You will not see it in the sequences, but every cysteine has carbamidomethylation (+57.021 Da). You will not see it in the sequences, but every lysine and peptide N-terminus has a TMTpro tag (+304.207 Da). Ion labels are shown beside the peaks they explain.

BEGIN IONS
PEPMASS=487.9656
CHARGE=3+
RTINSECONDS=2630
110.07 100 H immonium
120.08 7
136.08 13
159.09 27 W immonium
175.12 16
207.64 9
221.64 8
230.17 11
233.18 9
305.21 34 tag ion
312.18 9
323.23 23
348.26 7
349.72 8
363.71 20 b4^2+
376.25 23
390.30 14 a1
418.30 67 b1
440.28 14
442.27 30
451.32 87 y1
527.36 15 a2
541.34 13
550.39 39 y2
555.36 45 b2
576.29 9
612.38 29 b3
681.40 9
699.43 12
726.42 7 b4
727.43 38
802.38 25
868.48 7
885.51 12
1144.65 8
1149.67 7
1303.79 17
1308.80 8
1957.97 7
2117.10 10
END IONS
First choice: LHGNWVK (99%)
Formula: C56[13C]14H110N14[15N]4O15 | Bonds covered: 6 of 6 | Protein: Similar to GPI7 (Predicted) (Pigg, A6KPG3) | Protein's organism: Rattus norvegicus | Neutral mass: 1460.875 Da | Order taken from the database: none

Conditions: Material from Rattus norvegicus was analysed. Sample details: material: hippocampus; time: aged (70 weeks old at start); tmt mix: ethanol gavage and water gavage rats; fraction: 5. Proteolysis: trypsin. Analysis was carried out on Q Exactive HF.